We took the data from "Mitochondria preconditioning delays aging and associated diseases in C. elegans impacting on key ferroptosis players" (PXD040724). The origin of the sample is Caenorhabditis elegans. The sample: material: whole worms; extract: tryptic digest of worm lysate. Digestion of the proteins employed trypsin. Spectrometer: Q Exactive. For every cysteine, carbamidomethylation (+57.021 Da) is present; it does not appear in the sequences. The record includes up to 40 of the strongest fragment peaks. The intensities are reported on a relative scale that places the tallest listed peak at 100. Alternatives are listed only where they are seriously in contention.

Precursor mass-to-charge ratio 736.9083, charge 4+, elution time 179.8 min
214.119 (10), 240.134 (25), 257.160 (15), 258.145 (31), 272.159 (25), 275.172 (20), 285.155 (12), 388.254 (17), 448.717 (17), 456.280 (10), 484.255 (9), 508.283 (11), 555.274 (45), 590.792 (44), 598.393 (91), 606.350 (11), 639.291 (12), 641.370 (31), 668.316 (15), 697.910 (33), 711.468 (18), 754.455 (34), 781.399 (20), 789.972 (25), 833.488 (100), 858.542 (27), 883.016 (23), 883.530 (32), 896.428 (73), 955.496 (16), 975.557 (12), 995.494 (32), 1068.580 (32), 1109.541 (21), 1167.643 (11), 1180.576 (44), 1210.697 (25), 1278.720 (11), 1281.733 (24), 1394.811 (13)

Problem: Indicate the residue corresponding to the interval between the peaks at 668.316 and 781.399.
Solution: Here the gap is 113.083, a match for leucine or isoleucine (L/I) with its residue mass of 113.084.

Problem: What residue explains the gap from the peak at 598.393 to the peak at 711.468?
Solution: gap=113.075; residue=leucine or isoleucine (L/I); residue mass=113.084

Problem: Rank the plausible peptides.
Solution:
  ASVLHCIDVNAVSALLASQHFLPLLQK [high, 99%]

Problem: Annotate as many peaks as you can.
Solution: [(214.12, "int(VN)"), (240.13, "b3-H2O"), (257.16, "y2-H2O"), (258.15, "b3"), (272.16, "int(SAL)"), (275.17, "y2"), (285.16, "int(VNA)"), (388.25, "y3"), (448.72, "b8++"), (508.28, "b5"), (555.27, "b10++"), (590.79, "b11++"), (598.39, "y5"), (641.37, "y11++"), (668.32, "b6"), (697.91, "y12++"), (711.47, "y6"), (754.46, "y13++"), (781.40, "b7"), (789.97, "y14++"), (833.49, "y15++"), (858.54, "y7"), (883.02, "y16++"), (896.43, "b8"), (975.56, "y18++"), (995.49, "b9"), (1109.54, "b10"), (1180.58, "b11"), (1210.70, "y10"), (1281.73, "y11"), (1394.81, "y12")]

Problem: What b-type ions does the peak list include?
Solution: b3, b5, b6, b7, b8, b9, b10 and b11.

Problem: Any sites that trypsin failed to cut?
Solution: Zero missed sites.